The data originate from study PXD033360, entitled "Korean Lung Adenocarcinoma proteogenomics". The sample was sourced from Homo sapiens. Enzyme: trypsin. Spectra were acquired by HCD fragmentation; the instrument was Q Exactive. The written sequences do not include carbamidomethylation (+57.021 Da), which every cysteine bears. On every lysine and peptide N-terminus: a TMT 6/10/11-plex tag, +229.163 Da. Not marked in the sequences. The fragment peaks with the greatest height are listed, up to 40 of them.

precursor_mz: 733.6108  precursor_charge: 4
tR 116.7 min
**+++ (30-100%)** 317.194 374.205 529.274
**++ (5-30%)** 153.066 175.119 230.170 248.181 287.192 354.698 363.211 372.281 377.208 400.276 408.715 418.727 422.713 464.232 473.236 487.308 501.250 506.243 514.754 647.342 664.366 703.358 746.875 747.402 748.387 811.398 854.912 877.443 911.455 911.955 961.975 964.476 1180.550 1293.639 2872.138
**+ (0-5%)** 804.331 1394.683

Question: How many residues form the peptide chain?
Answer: A total of 22 residues.

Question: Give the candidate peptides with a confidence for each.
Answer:
#1 GISCM(+15.99)NTTLSESPFKCDPDAAR | 90%

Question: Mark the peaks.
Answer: y1 (175.119); cleaved tag (230.170); b1 (287.192); y3 (317.194); a2 (372.281); b2 (400.276); b3 (487.308); y5 (529.274); b4 (647.342); y10^2+ (703.358); y11^2+ (746.875); y7 (804.331); y12^2+ (811.398); y13^2+ (854.912); int PFKCD (877.443); y14^2+ (911.455); y14^2+ 13C (911.955); y15^2+ (961.975)

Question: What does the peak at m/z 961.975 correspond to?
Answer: The identity of the m/z 961.975 peak is y15^2+: the last 15 residues (TLSESPFKCDPDAAR), charge 2+.

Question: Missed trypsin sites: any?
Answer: Yes; the enzyme missed 1, after K15.

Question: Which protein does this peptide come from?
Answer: Inorganic pyrophosphatase (PPA1, Q15181), residues 239 to 260.

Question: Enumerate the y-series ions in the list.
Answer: y1, y3, y5, y7, y10, y11, y12, y13, y14 and y15.